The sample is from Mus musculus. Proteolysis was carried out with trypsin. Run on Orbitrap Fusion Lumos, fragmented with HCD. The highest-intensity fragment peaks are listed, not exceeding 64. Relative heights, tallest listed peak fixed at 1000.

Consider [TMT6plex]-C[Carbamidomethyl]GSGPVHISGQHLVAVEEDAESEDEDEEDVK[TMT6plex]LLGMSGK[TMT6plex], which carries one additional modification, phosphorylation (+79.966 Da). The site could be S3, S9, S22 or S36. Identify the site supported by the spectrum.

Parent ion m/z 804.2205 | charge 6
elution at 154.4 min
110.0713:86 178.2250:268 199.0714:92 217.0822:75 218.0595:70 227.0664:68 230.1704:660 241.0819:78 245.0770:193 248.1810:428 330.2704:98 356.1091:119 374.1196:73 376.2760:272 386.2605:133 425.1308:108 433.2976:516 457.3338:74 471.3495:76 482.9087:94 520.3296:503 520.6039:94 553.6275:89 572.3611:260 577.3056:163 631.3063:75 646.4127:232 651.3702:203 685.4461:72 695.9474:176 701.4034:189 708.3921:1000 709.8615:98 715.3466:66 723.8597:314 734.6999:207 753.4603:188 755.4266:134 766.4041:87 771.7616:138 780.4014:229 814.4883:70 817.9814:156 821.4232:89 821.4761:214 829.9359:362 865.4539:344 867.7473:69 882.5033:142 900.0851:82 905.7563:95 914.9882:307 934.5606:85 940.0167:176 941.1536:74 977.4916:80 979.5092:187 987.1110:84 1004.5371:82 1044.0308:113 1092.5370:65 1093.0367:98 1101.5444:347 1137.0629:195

Checked against b14^2+ at 829.9359, b15^2+ at 865.4539 and b19^2+ at 1101.5444: S22 fits, no fit for S9. What is seen for y3 at 520.3296, y8^2+ at 646.4127 and y5 at 708.3921 fits S22 and does not fit S36. Localization to S22 is in line with b14^2+ at 829.9359, b15^2+ at 865.4539 and b19^2+ at 1101.5444; localization to S3 is not. [TMT6plex]-C[Carbamidomethyl]GSGPVHISGQHLVAVEEDAES[Phospho]EDEDEEDVK[TMT6plex]LLGMSGK[TMT6plex], with S22 as the site.

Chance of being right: 0.99
Ions assigned:
110.0713	imm. H
217.0822	ED-CO internal
227.0664	ED-H2O internal
230.1704	cleaved tag
245.0770	ED internal
356.1091	EED-H2O internal
374.1196	EED internal
376.2760	y1
433.2976	y2
457.3338	VK[TMT6plex] internal
471.3495	K[TMT6plex]L internal
482.9087	b12^3+
520.3296	y3
520.6039	b13^3+
553.6275	b14^3+
572.3611	DVK[TMT6plex] internal
577.3056	b15^3+
646.4127	y8^2+
651.3702	y4
685.4461	DVK[TMT6plex]L internal
695.9474	y9^2+
701.4034	EDVK[TMT6plex] internal
708.3921	y5
715.3466	b12-NH3^2+
723.8597	b12^2+
734.6999	b19^3+
753.4603	y10^2+
780.4014	b13^2+
817.9814	y11^2+
821.4232	b14-NH3^2+
821.4761	y6
829.9359	b14^2+
865.4539	b15^2+
882.5033	y12^2+
914.9882	b16^2+
934.5606	y7
940.0167	y13^2+
979.5092	b17^2+
1004.5371	y14^2+
1044.0308	b18^2+
1092.5370	b19-H2O^2+
1093.0367	b19-NH3^2+
1101.5444	b19^2+
1137.0629	b20^2+